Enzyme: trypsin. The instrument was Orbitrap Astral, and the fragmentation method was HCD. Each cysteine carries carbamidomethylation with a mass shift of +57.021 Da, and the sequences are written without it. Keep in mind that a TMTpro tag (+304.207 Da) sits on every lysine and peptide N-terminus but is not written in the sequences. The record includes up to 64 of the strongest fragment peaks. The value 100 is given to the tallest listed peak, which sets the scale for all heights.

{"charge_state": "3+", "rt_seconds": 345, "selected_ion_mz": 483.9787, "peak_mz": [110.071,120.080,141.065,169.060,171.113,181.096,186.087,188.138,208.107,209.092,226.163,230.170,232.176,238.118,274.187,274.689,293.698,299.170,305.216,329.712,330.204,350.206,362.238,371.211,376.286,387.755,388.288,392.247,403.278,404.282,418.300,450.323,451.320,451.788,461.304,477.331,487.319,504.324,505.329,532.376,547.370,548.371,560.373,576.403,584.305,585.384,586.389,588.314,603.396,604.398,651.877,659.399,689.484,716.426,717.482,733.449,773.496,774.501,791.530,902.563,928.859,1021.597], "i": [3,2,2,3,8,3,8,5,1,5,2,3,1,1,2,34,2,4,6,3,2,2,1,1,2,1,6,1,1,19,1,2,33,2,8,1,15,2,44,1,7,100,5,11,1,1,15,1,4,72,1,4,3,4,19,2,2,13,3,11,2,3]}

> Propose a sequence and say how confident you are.
VTVLGQPK
Probability: 0.99
Alternatives: -

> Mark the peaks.
- y1, 451.320
- y1++, 226.163
- y2, 548.371
- y2++, 274.689
- y4, 733.449
- b1, 404.282
- b2, 505.329
- b3, 604.398
- b4, 717.482
- b5, 774.501
- b6, 902.563
- y3-NH3, 659.399
- y3-NH3++, 330.204
- y4-NH3, 716.426
- b2-H2O, 487.319
- b3-H2O, 586.389
- a1, 376.286
- a2, 477.331
- a3, 576.403
- a4, 689.484
- int LG, 171.113
- int GQ, 186.087
- int LGQ, 299.170
- tag ion, 305.216